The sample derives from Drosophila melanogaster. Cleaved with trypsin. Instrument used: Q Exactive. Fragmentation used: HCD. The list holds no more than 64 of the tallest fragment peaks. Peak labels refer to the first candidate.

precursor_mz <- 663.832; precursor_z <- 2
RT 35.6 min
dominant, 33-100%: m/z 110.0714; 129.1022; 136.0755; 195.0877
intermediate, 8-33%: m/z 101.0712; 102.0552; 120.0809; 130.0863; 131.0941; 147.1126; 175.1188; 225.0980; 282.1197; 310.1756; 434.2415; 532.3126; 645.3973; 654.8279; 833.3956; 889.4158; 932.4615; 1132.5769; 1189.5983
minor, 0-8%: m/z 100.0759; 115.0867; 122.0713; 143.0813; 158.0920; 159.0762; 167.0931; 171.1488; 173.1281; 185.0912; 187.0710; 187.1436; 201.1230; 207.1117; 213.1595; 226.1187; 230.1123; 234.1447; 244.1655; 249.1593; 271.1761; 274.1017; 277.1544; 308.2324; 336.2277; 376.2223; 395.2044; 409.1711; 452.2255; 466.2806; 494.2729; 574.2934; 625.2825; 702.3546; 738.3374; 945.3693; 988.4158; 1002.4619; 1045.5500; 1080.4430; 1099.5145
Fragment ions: 175.1188: y1 +R, 574.2934: y5, 702.3546: y6 +Q, 833.3956: y7 +M, 932.4615: y8 +V, 1045.5500: y9 +L, 1132.5769: y10 +S, 1189.5983: y11 +G, 195.0877: b2 +HG, 282.1197: b3 +S, 395.2044: b4 +L, 494.2729: b5 +V, 158.0920: y1-NH3, 167.0931: a2, 466.2806: a5, 654.8279: precursor-H2O^2, 159.0762: internal GE-CO, 173.1281: internal SL-CO, 187.0710: internal GE, 201.1230: internal SL, 213.1595: internal LV, 101.0712: immonium Q, 102.0552: immonium E, 110.0714: immonium H
Best candidate: HGSLVMQNVGER
Reliability: secure
Mods: none; Monoisotopic mass: 1325.6510 Da; Bonds covered: 8 of 11; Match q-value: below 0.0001; Source protein: DNA damage-binding protein 1 (pic, Q9XYZ5); Organism: Drosophila melanogaster; Stretches of unproven order: N8-E11